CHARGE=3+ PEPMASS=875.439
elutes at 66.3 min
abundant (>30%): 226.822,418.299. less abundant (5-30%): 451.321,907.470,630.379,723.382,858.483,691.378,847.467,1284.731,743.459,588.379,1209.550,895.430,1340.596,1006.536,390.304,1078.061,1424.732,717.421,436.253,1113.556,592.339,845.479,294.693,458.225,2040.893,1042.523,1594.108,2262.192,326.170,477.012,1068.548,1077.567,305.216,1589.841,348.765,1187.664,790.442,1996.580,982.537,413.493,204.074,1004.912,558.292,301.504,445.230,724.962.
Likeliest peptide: [TMTpro]-TWMGDEANMPQTLQEHK[TMTpro]
Assignment confidence: 99%
Other contenders: none
Elemental formula: C101[13C]14H180N26[15N]4O35S2; Calculated monoisotopic mass: 2623.3020 Da; Intensity explained: 25%; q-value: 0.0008; Neutral mass: 2623.295 Da; Order not shown by the fragments: T1-W2, G4-D5, E6-N8, Q11-L13
Peak assignments: y2^2 294.693; whole tag 305.216; y1 451.321; y2 588.379; b2 592.339; y3 717.421; b3 723.382; y4 845.479; b5 895.430; y7 1187.664; b8 1209.550; y8 1284.731; b9 1340.596

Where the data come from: Proteolytic enzyme: trypsin. The data come from Orbitrap Fusion Lumos.